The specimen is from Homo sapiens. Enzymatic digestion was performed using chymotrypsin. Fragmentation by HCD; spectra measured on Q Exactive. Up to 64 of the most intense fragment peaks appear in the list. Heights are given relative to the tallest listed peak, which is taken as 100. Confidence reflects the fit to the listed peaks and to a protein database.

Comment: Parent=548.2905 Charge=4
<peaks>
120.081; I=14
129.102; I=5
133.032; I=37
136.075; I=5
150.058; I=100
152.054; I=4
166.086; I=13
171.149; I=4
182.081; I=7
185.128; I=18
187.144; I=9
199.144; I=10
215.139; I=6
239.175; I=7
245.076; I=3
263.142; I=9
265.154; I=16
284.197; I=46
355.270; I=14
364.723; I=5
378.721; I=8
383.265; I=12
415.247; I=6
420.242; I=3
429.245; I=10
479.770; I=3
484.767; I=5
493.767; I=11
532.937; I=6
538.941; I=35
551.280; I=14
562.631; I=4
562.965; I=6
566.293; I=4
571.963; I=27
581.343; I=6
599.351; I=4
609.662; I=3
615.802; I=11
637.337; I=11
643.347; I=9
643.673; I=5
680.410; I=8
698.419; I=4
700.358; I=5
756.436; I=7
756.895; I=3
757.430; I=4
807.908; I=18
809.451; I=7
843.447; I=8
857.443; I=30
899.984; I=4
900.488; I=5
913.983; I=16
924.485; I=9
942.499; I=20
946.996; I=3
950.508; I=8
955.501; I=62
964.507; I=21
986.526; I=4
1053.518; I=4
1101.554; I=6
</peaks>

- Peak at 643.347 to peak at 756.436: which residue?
  The step is 113.089; leucine or isoleucine (L/I) has residue mass 113.084 and matches it.

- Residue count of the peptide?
  The peptide has 19 residues.

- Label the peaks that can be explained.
  y1 (150.06); int(LT-CO) (187.14); int(LT) (215.14); int(ED) (245.08); y2 (263.14); b7^2+ (378.72); b8-H2O^2+ (420.24); b8^2+ (429.25); b9-H2O^2+ (484.77); b9^2+ (493.77); b14^3+ (538.94); b10^2+ (551.28); b15^3+ (571.96); b16^3+ (609.66); b11^2+ (615.80); b6 (643.35); b7 (756.44); b14^2+ (807.91); b15^2+ (857.44); b16^2+ (913.98); b17-H2O^2+ (955.50); b17^2+ (964.51); b9 (986.53); b10 (1101.55)

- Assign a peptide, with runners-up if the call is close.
  - TKRAGELTEDEVERVITIM (very strong)

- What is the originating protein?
  Small ribosomal subunit protein uS13 (RPS18, P62269), residues 53 to 71.

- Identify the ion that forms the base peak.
  The peak at m/z 150.058 is assigned to y1, which represents the last residue (M), charge 1+.